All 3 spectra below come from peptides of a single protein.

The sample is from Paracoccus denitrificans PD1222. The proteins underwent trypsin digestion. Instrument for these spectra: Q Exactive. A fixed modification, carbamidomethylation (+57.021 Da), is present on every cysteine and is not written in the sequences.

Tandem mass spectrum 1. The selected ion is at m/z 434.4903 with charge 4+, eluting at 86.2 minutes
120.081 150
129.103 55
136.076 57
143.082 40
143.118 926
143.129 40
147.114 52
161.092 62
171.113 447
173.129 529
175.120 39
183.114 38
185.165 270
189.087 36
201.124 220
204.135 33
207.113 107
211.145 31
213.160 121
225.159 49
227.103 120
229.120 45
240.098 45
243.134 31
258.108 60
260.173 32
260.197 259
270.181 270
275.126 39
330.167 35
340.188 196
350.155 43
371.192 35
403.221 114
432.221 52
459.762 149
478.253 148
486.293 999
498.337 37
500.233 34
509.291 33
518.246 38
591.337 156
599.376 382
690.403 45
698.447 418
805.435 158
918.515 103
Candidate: STSLEVTVLDVIHHGK
Match probability: 99%
Fragment assignments: y1-H2O (129.103); y1 (147.114); a2 (161.092); b2 (189.087); y2 (204.135); b3-H2O (258.108); b4-H2O (371.192); y7^2 (403.221); y8^2 (459.762); y4 (478.253); b5-H2O (500.233); y9^2 (509.291); b5 (518.246); y5 (591.337); y6 (690.403); y7 (805.435); y8 (918.515)

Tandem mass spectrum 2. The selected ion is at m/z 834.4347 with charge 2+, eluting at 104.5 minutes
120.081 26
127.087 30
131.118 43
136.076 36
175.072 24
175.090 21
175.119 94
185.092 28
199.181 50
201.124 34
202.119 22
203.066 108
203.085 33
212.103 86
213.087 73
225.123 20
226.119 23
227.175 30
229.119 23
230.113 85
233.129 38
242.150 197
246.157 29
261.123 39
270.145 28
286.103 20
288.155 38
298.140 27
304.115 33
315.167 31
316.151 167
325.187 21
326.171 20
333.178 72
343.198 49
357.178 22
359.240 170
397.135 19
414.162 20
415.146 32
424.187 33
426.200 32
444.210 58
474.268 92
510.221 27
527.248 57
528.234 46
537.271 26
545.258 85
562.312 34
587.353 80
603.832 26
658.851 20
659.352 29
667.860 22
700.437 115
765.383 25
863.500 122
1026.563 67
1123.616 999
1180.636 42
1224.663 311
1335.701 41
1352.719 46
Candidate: SDLQTPYYLIDLAR
Match probability: 99%
Fragment assignments: immonium Y (136.076); a2 (175.072); y1 (175.119); internal-LI-CO (199.181); internal-DL-CO (201.124); internal-QT-CO (202.119); b2 (203.066); internal-QT-H2O (212.103); internal-LI (227.175); internal-DL (229.119); internal-QT (230.113); internal-PY-CO (233.129); internal-LQ (242.150); y2 (246.157); internal-PY (261.123); a3 (288.155); b3-H2O (298.140); b3 (316.151); internal-LQT-H2O (325.187); internal-LQT (343.198); internal-DLQ (357.178); y3 (359.240); internal-PYY (424.187); b4-H2O (426.200); b4 (444.210); y4 (474.268); b5-H2O (527.248); b5-NH3 (528.234); internal-PYYL (537.271); b5 (545.258); y9^2 (562.312); y5 (587.353); y10-H2O^2 (603.832); y11-H2O^2 (667.860); y6 (700.437); internal-PYYLID (765.383); y7 (863.500); y8 (1026.563); y9 (1123.616); y10 (1224.663); y11-NH3 (1335.701); y11 (1352.719)

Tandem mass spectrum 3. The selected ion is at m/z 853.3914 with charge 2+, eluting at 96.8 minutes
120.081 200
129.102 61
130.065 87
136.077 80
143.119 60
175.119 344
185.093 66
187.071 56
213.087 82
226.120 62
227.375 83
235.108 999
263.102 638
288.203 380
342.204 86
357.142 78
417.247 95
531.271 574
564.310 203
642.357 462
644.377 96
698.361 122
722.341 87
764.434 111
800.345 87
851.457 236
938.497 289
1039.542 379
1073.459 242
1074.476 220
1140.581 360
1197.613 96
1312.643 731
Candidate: DFMDGTTSSSLFELR
Match probability: 99%
Fragment assignments: immonium F (120.081); y1 (175.119); a2 (235.108); b2 (263.102); y2 (288.203); y3 (417.247); y4 (564.310); y13^2 (722.341); y6 (764.434); y7 (851.457); y8 (938.497); y9 (1039.542); y10 (1140.581); y11 (1197.613); y12 (1312.643)

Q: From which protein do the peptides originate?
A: Carboxynorspermidine/carboxyspermidine decarboxylase (Pden_2956, A1B696).

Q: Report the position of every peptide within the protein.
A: SDLQTPYYLIDLAR (2-15), DFMDGTTSSSLFELR (52-66), STSLEVTVLDVIHHGK (243-258).

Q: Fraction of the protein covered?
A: 12% of the protein: 45 of 368 residues.